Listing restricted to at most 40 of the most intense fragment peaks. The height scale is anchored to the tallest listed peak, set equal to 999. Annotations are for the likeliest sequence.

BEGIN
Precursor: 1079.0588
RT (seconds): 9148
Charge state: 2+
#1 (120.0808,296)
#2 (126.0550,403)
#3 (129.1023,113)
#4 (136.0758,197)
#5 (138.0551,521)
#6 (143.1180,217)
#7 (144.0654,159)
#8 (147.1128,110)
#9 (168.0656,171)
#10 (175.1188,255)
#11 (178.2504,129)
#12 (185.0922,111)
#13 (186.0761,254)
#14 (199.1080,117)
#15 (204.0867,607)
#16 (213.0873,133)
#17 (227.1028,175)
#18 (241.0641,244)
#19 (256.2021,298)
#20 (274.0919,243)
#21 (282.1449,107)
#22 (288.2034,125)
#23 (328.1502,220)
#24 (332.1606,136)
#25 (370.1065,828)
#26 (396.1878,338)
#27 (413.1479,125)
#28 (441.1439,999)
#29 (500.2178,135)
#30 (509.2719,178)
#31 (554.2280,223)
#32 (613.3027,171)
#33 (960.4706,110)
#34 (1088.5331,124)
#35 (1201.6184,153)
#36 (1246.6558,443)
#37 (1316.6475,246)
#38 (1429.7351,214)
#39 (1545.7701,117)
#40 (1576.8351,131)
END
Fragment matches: 175.1188 y1, 288.2034 y2, 960.4706 y8, 1088.5331 y9, 1201.6184 y10, 1316.6475 y11, 1429.7351 y12
Candidate peptides: {"ISPDTTLLDLQNNDISELR": 0.90}
Calculated mass: 2156.0961 Da
Precursor error: +3.2 ppm
Bond coverage: 7 of 18
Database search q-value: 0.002
Protein match: Biglycan (BGN, P21810)
Organism: Homo sapiens
Residues the ladder does not order: I1-L7, N12-E17

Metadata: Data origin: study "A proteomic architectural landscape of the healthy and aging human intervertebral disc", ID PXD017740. The sample comes from Homo sapiens. Conditions of this sample: material: intervertebral disc; extract: 4M guanidine hydrochloride extract, tryptic peptides; fraction: high pH reversed-phase fraction 2. Enzyme: trypsin. Instrument and fragmentation method: Orbitrap Fusion Lumos, HCD.